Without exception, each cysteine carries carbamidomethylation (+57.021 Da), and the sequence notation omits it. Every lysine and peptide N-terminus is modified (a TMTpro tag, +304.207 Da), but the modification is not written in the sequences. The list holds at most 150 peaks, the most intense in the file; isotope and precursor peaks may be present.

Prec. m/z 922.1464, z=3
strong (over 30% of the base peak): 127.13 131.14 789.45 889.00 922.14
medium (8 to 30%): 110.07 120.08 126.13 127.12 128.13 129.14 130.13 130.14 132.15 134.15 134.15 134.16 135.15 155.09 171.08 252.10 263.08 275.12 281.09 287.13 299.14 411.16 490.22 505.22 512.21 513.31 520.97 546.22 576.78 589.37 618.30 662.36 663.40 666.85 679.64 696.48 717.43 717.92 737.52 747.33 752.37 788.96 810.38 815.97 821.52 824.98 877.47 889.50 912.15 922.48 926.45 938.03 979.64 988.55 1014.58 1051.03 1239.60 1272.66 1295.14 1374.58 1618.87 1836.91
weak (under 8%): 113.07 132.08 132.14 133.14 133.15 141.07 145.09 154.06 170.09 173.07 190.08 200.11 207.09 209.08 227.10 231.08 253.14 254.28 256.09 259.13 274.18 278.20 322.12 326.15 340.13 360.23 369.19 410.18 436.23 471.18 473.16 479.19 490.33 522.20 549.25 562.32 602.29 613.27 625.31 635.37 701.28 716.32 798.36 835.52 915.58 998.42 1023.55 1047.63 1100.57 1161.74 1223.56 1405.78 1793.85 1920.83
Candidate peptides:
  KIEPELDGSAQVTSHDASTNG, 55%
Precursor neutral mass: 2763.417 Da
Explained peaks:
immonium H: 110.07
reporter: 126.13
reporter: 127.12
reporter: 127.13
reporter: 128.13
reporter: 129.14
reporter: 130.13
reporter: 130.14
reporter: 131.14
reporter: 132.14
reporter: 132.15
reporter: 133.14
reporter: 133.15
reporter: 134.15
reporter: 134.15
reporter: 134.16
reporter: 135.15
y2: 190.08
int SAQ: 287.13
int SHD-H2O: 322.12
int TSH: 326.15
int SHD: 340.13
int SHDA: 411.16
b3 2+: 490.33
y6-H2O: 546.22
y7: 701.28
b7 2+: 717.43
b7 2+ isotope: 717.92
b1: 737.52
b9 2+: 789.45
b10-H2O 2+: 815.97
b10 2+: 824.98
b11 2+: 889.00
b11 2+ isotope: 889.50
prec 3+: 922.14
prec 3+ isotope: 922.48
b3: 979.64
b14-H2O 2+: 1023.55

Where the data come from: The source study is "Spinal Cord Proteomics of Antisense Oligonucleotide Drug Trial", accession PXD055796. Organism(s): Homo sapiens. The protease here was trypsin. Acquired on Orbitrap Astral with HCD.